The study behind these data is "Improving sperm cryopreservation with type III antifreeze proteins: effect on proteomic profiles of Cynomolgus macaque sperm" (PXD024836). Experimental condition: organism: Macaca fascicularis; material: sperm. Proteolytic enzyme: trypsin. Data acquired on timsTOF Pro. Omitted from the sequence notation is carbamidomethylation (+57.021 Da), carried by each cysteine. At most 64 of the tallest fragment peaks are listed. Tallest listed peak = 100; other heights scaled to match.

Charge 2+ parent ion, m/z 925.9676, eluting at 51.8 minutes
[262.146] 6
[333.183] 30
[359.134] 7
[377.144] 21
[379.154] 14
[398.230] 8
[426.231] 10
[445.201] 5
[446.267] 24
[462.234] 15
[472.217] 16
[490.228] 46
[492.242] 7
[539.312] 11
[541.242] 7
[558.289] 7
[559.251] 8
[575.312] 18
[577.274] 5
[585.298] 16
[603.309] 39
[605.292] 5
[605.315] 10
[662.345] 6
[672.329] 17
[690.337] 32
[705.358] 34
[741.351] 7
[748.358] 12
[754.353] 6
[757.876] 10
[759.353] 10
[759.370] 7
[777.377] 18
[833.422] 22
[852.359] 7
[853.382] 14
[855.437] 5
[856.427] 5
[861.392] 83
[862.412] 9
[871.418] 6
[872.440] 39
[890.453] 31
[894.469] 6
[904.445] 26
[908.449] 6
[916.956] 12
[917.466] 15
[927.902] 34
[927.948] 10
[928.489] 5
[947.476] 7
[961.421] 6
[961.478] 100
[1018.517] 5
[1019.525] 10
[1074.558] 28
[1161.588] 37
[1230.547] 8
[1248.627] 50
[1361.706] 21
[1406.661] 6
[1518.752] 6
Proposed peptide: GM[Oxidation]TALLSSLGAQCVIASR
Confidence: 99%
PTMs: oxidation on M2; Elemental formula: C76H135N23O26S2; Monoisotopic mass: 1849.9390 Da; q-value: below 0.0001
Fragment annotation:
m/z 961.48: y9
m/z 1248.63: y12
m/z 490.23: b5
m/z 603.31: b6
m/z 872.44: b9-H2O
m/z 1161.59: y11
m/z 705.36: y6
m/z 690.34: b7
m/z 890.45: b9
m/z 333.18: y3
m/z 1074.56: y10
m/z 904.45: y8
m/z 446.27: y4
m/z 833.42: y7
m/z 377.14: b4
m/z 1361.71: y13
m/z 777.38: b8
m/z 575.31: a6
m/z 672.33: b7-H2O
m/z 472.22: b5-H2O
m/z 585.30: b6-H2O
m/z 462.23: a5
m/z 917.47: precursor-NH3(2+)
m/z 916.96: precursor-H2O(2+)
m/z 539.31: b6-CH4SO
m/z 426.23: b5-CH4SO
m/z 759.37: b8-H2O
m/z 947.48: b10
m/z 359.13: b4-H2O
m/z 262.15: y2
m/z 1518.75: b15
m/z 662.35: a7
m/z 1018.52: b11